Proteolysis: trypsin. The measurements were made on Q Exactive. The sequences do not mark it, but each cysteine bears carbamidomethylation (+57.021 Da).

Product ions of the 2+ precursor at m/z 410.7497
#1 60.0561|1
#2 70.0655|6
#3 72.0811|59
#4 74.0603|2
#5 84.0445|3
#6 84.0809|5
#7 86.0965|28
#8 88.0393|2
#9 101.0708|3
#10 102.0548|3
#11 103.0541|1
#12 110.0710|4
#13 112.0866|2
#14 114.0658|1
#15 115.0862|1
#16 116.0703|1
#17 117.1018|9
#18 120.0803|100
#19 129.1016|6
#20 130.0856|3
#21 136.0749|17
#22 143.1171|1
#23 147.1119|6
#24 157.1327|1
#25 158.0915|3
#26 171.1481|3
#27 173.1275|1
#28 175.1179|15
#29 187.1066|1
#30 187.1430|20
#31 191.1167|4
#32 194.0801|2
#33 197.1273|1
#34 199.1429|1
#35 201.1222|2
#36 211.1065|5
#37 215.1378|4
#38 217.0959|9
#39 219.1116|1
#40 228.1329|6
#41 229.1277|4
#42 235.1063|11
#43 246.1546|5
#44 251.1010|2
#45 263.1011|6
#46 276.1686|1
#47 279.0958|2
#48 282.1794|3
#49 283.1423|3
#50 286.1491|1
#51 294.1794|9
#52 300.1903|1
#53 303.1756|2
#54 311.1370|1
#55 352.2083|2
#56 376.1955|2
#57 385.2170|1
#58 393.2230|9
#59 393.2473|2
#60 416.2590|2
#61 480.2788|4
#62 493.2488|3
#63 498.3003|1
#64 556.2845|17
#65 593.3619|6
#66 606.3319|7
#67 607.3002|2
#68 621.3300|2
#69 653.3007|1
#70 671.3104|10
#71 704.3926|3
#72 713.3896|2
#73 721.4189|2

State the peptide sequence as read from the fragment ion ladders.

Precursor (2+) at m/z 410.7497: neutral mass 819.485 Da.

y ladder, read from the C-terminal end, beginning with water plus a proton (19.018):
y1 147.1119: +128.0941 = K
y2 294.1794: +147.0675 = F
y3 393.2473: +99.0679 = V
y4 480.2788: +87.0315 = S
y5 593.3619: +113.0831 = L/I
y6 721.4189: +128.0570 = Q
Delta (MH+ - last y): 99.07 = V

VQLSVFK matches; calculated mass 819.485 Da. The masses do not tell L from I, so that choice is not read from the ladders.

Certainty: 0.99
Peaks accounted for: y(1) (147.1119) | y(2) (294.1794) | y(3) (393.2473) | y(4) (480.2788) | y(5) (593.3619) | y(6) (721.4189) | b(2) (228.1329) | y(1)-H2O (129.1016) | y(1)-NH3 (130.0856) | y(2)-H2O (276.1686) | y(6)-NH3 (704.3926) | y(6)-H2O++ (352.2083) | b(2)-NH3 (211.1065) | internal-LS-CO (173.1275) | internal-SV (187.1066) | internal-LS (201.1222) | internal-LSV-H2O (282.1794) | internal-LSV (300.1903) | imm V (72.0811) | imm Q-NH3 (84.0445) | imm K-NH3 (84.0809) | imm L/I (86.0965) | imm Q (101.0708) | imm F (120.0803)